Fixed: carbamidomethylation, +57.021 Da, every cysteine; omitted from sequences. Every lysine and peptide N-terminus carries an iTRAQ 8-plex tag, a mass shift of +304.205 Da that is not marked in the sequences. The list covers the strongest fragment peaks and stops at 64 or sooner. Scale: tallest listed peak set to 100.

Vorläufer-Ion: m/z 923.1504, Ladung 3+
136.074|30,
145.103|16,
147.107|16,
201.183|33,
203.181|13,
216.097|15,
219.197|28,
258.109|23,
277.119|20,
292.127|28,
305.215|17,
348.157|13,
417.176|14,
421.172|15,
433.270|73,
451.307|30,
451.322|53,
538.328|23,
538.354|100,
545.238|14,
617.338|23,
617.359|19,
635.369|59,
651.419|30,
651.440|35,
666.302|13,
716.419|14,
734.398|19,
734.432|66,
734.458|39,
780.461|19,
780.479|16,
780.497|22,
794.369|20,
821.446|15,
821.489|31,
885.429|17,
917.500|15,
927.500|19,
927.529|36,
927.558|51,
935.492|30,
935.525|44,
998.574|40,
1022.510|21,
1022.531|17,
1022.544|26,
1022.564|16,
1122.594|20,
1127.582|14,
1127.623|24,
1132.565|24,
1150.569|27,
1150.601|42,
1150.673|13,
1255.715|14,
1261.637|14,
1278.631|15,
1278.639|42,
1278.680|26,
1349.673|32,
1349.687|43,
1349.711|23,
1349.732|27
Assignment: QTTVSNSQQAYQEAFEISK
Confidence: 0.99
PTMs: only the fixed ones
Elemental formula: C106[13C]14H191N31[15N]2O41
Backbone bonds with an ion: 15 of 18
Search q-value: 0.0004
Taxon: Felis catus
Neutral mass: 2766.429 Da
Marked peaks: {"y2": 538.354, "b1": 433.270, "b4": 734.432, "b3": 635.369, "y1": 451.322, "y5": 927.558, "b6": 935.525, "b10": 1349.687, "b9": 1278.639, "b8": 1150.601, "y6": 998.574, "y3": 651.440, "imm. Y": 136.074, "YQ internal": 292.127, "b7": 1022.544, "y7": 1127.623, "QE internal": 258.109, "FE internal": 277.119, "b3-H2O": 617.359, "intact tag": 305.215, "y4": 780.479, "YQE internal": 421.172, "SQ internal": 216.097, "b6-H2O": 917.500, "b4-H2O": 716.419, "b9-NH3": 1261.637, "SNSQ internal": 417.176, "EAF internal": 348.157}

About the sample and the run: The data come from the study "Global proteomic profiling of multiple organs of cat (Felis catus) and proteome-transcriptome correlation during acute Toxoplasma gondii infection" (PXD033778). The material is from Felis catus. Peptides were generated by digestion with trypsin. Instrument used: TripleTOF 5600.